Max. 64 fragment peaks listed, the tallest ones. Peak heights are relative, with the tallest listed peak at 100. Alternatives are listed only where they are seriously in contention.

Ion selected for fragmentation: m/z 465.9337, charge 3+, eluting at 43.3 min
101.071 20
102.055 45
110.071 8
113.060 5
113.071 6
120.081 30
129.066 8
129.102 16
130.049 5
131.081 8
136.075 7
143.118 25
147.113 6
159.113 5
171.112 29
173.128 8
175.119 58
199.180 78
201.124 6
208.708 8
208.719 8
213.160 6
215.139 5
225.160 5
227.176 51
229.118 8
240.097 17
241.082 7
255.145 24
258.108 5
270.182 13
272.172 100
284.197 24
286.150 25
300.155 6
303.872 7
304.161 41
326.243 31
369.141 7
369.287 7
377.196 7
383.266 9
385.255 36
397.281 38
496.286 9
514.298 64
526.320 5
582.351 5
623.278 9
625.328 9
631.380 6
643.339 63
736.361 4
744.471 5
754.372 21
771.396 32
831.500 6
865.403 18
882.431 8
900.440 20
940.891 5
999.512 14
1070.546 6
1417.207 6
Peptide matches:
1) LIVAVEQEEIPR [confident]
Monoisotopic mass: 1394.7769 Da; Mass error: +1.7 ppm; Protein: L-2-hydroxyglutarate dehydrogenase, mitochondrial (L2HGDH, Q9H9P8)
Explained peaks: 101.071 is Imm-Q; 102.055 is Imm-E; 143.118 is internal VA-28; 171.112 is internal VA; 175.119 is y1; 199.180 is a2; 201.124 is internal VE-28; 213.160 is internal IV; 227.176 is b2; 229.118 is internal VE; 240.097 is internal EQ-18; 255.145 is y2-17; 258.108 is internal EQ; 270.182 is internal VAV; 272.172 is y2; 284.197 is internal IVA; 300.155 is internal AVE; 326.243 is b3; 369.287 is a4; 377.196 is y6-18(2+); 383.266 is internal IVAV; 385.255 is y3; 397.281 is b4; 496.286 is y4-18; 514.298 is y4; 625.328 is y5-18; 643.339 is y5; 754.372 is y6-17; 771.396 is y6; 882.431 is y7-18; 900.440 is y7; 999.512 is y8; 1070.546 is y9

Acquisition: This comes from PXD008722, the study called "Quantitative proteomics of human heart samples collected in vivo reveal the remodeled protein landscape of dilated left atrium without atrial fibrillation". This one is from Homo sapiens. Digestion of the proteins employed trypsin. Tandem mass spectra were obtained on Q Exactive by means of HCD fragmentation.